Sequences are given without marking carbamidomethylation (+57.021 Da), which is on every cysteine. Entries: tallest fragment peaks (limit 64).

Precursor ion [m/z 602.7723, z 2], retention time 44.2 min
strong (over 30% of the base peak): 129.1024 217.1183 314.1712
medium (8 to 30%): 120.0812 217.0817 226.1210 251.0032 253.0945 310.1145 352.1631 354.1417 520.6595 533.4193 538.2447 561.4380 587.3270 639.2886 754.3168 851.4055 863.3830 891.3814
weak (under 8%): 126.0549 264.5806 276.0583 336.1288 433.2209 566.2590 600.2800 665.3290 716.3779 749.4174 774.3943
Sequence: DTHWVDHPPT, 0.99
Modified residues: none
Formula: C54H73N15O17
Monoisotopic mass: 1203.5309 Da
Precursor error: -0.7 ppm
Share of listed intensity explained: 66%
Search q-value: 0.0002
Source protein: [histone H3]-lysine(4) N-trimethyltransferase (LOC113503142, A0A7E5WK94)
Neutral mass: 1203.530 Da
Stretches of unproven order: D1-T2, P9-T10
Annotated peaks: b2 (217.0817) | y2 (217.1183) | internal-DH (253.0945) | y3 (314.1712) | b3-H2O (336.1288) | internal-VDH (352.1631) | b3 (354.1417) | y4-H2O (433.2209) | internal-HWVD (538.2447) | y5 (566.2590) | b5 (639.2886) | y6 (665.3290) | b6 (754.3168) | y7 (851.4055) | a7 (863.3830) | b7 (891.3814)

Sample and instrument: The material is from Trichoplusia ni. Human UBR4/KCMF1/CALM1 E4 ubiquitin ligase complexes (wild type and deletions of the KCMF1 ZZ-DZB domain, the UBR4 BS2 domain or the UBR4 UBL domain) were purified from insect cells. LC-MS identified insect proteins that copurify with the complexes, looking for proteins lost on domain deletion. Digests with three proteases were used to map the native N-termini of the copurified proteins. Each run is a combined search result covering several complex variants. Sample conditions: strain: High Five cells; material: purified recombinant human UBR4/KCMF1/CALM1 complex with copurified insect proteins; extract: HisTrap affinity and size-exclusion purification. enzyme=Asp-N. The spectra come from Orbitrap Exploris 480, and fragmentation was by HCD.